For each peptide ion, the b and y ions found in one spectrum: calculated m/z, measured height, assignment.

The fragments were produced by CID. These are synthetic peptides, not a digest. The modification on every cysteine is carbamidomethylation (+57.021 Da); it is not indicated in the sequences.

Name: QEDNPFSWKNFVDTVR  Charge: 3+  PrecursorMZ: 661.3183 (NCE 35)
258.108 2 b2
274.187 2 y2
295.169 1 y5++
368.703 1 y6++
373.135 1 b3
375.235 24 y3
425.725 4 y7++
487.178 2 b4
489.772 12 y8++
490.262 59 y4
566.757 1 b9++
582.812 22 y9++
584.231 2 b5
589.330 45 y5
626.328 22 y10++
697.312 4 b11++
699.862 11 y11++
731.299 4 b6
736.399 17 y6
746.846 2 b12++
748.388 100 y12++
804.360 6 b13++
805.410 20 y13++
818.332 1 b7
850.442 39 y7
854.884 2 b14++
862.923 45 y14++
927.444 5 y15++
978.537 3 y8
1004.411 2 b8
1132.506 1 b9
1164.616 1 y9
1251.648 1 y10
1398.716 1 y11

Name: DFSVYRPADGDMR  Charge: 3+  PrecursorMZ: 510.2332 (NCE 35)
175.119 1 y1
211.097 1 y3++
263.103 12 b2
297.121 1 y5++
306.159 6 y2
350.135 4 b3
381.166 1 y7++
384.687 3 b6++
421.186 1 y3
433.214 1 b7++
449.203 4 b4
459.217 5 y8++
468.732 1 b8++
478.208 1 y4
526.246 1 b9++
540.748 56 y9++
554.757 1 b10++
590.282 11 y10++
593.235 1 y5
612.266 3 b5
612.270 3 b11++
633.798 100 y11++
664.272 2 y6
677.790 2 b12++
707.333 1 y12++
761.325 2 y7
768.367 1 b6
917.426 1 y8
936.457 1 b8
1051.484 1 b9
1179.557 1 y10
1266.590 1 y11

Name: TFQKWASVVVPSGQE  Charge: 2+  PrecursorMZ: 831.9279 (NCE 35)
276.119 2 y2
333.140 1 y3
377.182 2 b3
420.173 1 y4
425.216 2 b7++
505.277 2 b4
517.225 98 y5
524.285 1 b9++
616.294 59 y6
622.345 1 b11++
643.841 7 y12++
691.356 7 b5
694.372 4 b13++
715.362 24 y7
762.393 9 b6
781.404 3 y14++
814.430 41 y8
849.425 4 b7
901.463 8 y9
948.494 27 b8
972.500 6 y10
1047.562 58 b9
1146.631 100 b10
1158.579 2 y11
1243.683 1 b11
1286.674 1 y12
1330.715 2 b12
1387.737 2 b13
1414.733 1 y13
1515.795 1 b14

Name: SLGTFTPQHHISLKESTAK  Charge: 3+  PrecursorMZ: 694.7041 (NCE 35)
201.123 2 b2
218.150 1 y2
258.145 2 b3
268.140 1 y5++
319.198 1 y3
332.187 1 y6++
359.193 4 b4
406.230 3 y4
432.245 1 y8++
485.243 2 b9++
506.261 2 b5
535.272 2 y5
553.773 2 b10++
557.317 4 y10++
607.309 4 b6
610.315 7 b11++
625.846 1 y11++
663.367 8 y6
689.875 1 y12++
704.361 2 b7
710.373 1 b13++
738.402 49 y13++
774.420 4 b14++
776.451 2 y7
788.926 41 y14++
832.420 1 b8
838.941 2 b15++
862.460 46 y15++
863.483 19 y8
882.457 1 b16++
912.984 8 y16++
932.981 31 b17++
941.495 100 y17++
968.500 4 b18++
969.479 2 b9
976.567 2 y9
1113.626 1 y10
1219.622 1 b11
1250.685 1 y11